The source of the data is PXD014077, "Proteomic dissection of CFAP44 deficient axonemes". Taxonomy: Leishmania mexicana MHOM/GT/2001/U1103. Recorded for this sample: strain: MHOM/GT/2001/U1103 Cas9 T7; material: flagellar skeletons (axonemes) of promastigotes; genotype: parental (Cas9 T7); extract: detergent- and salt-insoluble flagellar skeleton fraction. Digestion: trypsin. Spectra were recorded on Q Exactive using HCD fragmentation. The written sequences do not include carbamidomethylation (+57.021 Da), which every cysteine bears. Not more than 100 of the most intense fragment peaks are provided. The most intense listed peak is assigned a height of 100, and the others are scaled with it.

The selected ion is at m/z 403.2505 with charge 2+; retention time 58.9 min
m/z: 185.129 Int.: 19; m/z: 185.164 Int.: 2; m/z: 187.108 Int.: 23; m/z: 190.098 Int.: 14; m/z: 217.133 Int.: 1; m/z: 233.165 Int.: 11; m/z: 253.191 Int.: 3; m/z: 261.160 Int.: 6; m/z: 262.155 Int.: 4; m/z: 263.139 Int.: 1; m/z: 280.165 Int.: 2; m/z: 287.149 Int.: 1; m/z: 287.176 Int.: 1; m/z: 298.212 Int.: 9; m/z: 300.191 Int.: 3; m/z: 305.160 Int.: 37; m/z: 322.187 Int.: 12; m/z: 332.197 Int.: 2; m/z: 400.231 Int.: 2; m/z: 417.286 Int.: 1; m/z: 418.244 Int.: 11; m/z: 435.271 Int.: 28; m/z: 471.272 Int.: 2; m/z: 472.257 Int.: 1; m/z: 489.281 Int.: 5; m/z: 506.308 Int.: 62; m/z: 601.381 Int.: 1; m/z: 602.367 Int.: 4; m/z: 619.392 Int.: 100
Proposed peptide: SVLALFR (0.99)
Formula: C38H64N10O9; Mass error: +0.8 ppm; Bond coverage: 4 of 6; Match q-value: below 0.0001; Protein match: Pumilio/PUF RNA binding protein 7 (LMXM_31_1750, E9B2V1); Residues: 217-223; Taxon: Leishmania mexicana; Precursor neutral mass: 804.486 Da; Residues the ladder does not order: S1-V2, F6-R7
Annotation:
y(2) +FR: 322.187
y(3) +L: 435.271
y(4) +A: 506.308
y(5) +L: 619.392
b(2) +SV: 187.108
b(3) +L: 300.191
y(2)-NH3: 305.160
y(3)-NH3: 418.244
y(4)-NH3: 489.281
y(5)-NH3: 602.367
int LA: 185.129
int LF-CO: 233.165
int LF: 261.160
int LAL: 298.212
int ALF: 332.197